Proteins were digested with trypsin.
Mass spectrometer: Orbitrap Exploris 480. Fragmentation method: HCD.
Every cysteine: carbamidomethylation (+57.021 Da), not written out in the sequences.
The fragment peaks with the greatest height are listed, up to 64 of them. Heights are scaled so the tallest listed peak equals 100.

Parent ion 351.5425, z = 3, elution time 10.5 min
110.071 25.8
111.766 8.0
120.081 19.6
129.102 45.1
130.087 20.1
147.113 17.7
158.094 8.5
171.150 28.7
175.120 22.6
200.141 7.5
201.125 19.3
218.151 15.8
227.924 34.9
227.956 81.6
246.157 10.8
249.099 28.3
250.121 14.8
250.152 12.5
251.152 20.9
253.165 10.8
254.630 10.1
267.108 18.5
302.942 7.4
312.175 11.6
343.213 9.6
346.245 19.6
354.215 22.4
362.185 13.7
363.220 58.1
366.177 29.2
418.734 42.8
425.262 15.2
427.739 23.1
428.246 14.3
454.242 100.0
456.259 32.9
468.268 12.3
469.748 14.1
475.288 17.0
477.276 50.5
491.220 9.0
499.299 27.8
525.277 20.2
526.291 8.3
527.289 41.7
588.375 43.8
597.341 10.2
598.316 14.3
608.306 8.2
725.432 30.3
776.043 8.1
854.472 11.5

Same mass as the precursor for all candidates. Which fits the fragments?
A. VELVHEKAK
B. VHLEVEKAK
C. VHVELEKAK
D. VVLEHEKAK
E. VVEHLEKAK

E, that is, VVEHLEKAK.

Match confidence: 99%
Peaks accounted for: imm(H) (110.071); y_1-H2O (129.102); y_1-NH3 (130.087); y_1 (147.113); a_2 (171.150); y_2-H2O (200.141); y_2-NH3 (201.125); y_2 (218.151); y_3 (346.245); y_6-H2O(2+) (354.215); y_6(2+) (363.220); internal VEH (366.177); y_7-H2O(2+) (418.734); y_7(2+) (427.739); y_8-H2O(2+) (468.268); y_4 (475.288); y_8(2+) (477.276); y_5 (588.375); y_6 (725.432); y_7 (854.472)